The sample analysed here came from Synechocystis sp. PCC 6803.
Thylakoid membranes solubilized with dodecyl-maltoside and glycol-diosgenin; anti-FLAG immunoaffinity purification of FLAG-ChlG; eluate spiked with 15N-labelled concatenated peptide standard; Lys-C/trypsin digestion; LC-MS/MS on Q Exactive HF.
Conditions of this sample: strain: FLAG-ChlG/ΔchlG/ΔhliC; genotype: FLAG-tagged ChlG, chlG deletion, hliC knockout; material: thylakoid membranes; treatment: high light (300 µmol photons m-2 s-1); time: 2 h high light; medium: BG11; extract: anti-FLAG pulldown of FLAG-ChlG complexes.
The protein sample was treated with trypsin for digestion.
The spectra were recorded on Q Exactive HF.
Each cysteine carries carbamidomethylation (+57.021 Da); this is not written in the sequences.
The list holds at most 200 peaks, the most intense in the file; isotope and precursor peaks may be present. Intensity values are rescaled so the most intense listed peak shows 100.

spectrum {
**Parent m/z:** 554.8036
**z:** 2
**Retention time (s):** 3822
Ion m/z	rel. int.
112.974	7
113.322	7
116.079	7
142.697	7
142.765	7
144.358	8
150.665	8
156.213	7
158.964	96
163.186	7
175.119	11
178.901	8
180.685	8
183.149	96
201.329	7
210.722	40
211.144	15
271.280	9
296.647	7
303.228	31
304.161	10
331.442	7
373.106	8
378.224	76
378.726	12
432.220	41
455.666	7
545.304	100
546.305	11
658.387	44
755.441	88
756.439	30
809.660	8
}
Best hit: (-17.03)-QELPILQER
Conf.: confident
Elemental formula: C49H81N13O16
Calculated mass: 1107.5924 Da
Mass error: +0.2 ppm
Bonds covered: 6 of 8
Taxon: Synechocystis sp.
Order taken from the database: Q1-L3
Annotation:
y1	175.119
internal LP-CO	183.149
internal LP	211.144
y2	304.161
y6^2	378.224
y6^2 M+1	378.726
y3	432.220
y4	545.304
y4 M+1	546.305
y5	658.387
y6	755.441
y6 M+1	756.439